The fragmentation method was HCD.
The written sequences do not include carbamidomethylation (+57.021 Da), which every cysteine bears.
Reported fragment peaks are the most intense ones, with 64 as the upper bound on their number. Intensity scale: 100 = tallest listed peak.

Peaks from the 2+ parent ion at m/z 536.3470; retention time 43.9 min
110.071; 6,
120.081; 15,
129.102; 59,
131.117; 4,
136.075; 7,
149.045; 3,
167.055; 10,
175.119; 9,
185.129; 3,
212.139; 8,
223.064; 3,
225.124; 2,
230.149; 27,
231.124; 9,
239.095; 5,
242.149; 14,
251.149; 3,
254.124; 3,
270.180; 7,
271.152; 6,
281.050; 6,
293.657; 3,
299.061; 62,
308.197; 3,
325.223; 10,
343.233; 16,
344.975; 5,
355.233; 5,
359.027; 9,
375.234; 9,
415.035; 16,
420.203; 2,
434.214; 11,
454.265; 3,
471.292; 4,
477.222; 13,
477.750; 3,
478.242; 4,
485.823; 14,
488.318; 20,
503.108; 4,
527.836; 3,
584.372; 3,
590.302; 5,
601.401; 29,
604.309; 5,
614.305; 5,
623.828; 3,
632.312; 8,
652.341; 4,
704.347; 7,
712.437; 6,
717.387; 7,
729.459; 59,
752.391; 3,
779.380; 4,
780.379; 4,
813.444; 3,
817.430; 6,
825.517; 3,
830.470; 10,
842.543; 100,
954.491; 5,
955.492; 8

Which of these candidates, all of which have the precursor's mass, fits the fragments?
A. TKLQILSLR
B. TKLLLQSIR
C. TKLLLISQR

A
Matched b and y ions by option: 11 for A, 7 for B and 6 for C.

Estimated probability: 99%
Peak assignments:
- y7, 842.543
- y6, 729.459
- y5, 601.401
- b2, 230.149
- y4, 488.318
- b3, 343.233
- int(LQ), 242.149
- y8^2+, 485.823
- b3-18, 325.223
- y3, 375.234
- y1, 175.119
- b2-18, 212.139
- y6-17, 712.437
- int(LQI), 355.233
- b4, 471.292
- b5, 584.372
- b4-17, 454.265
- parent-17^2+, 527.836
- y7-17, 825.517